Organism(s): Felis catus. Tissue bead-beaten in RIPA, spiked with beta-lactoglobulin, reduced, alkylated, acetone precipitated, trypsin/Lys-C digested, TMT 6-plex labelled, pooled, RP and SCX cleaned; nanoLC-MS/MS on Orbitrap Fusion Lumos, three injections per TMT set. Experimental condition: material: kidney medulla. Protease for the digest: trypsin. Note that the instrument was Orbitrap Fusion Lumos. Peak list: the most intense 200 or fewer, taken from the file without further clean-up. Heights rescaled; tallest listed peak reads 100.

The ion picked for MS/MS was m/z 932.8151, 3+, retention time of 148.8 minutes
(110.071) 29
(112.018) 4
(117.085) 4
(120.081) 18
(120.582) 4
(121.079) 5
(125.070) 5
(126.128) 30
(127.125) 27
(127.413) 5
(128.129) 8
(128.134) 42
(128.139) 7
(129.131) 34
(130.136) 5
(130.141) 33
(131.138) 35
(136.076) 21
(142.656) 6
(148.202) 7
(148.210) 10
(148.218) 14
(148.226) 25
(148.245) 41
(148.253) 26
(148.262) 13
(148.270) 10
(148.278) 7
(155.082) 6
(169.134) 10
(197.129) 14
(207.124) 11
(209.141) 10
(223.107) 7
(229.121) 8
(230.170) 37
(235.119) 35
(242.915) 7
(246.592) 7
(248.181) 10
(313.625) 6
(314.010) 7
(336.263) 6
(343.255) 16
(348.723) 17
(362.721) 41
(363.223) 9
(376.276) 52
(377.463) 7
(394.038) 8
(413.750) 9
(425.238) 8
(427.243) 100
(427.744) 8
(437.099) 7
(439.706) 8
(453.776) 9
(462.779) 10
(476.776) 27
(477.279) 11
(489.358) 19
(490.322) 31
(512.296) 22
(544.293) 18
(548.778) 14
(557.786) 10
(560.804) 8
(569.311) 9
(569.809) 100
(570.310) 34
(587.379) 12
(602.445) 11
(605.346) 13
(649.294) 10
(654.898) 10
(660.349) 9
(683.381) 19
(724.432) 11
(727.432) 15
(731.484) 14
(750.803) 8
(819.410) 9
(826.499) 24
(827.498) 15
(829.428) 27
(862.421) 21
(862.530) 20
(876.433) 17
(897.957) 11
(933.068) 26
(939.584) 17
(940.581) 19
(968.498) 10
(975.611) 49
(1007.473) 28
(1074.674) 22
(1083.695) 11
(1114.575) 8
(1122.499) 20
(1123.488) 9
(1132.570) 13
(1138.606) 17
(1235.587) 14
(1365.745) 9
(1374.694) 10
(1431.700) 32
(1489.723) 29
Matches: {"[+229.1629]-LFPHEVADVQPVLDMFTNQNPR": "99%"}
Intensity explained: 47%
Backbone bonds with an ion: 13 of 21
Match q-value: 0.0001
Protein: Tubulin-specific chaperone D (TBCD, A0ABI7WK70)
Protein positions: 121-142
Observed mass: 2795.423 Da
Order not fixed by the main ion series: V9-Q10, P11-V12, F16-R22
Peak assignments: 569.81 -> b8^2, 427.24 -> b5^2, 128.13 -> reporter, 362.72 -> b4^2, 230.17 -> tag ion, 131.14 -> reporter, 129.13 -> reporter, 570.31 -> b8^2 iso1, 130.14 -> reporter, 1431.70 -> y12, 490.32 -> b2, 126.13 -> reporter, 110.07 -> imm(H), 1007.47 -> y8, 127.13 -> reporter, 476.78 -> b6^2, 512.30 -> b7^2, 1122.50 -> y9, 120.08 -> imm(F), 1138.61 -> b8, 876.43 -> y7, 343.26 -> b1, 1235.59 -> y10, 587.38 -> b3, 477.28 -> b6^2 iso1, 724.43 -> b4, 649.29 -> int PHEVAD, 363.22 -> b4^2 iso1, 1365.75 -> b10, 560.80 -> b8-H2O^2, 425.24 -> int PVLD, 128.13 -> reporter, 427.74 -> b5^2 iso1, 128.14 -> reporter, 130.14 -> reporter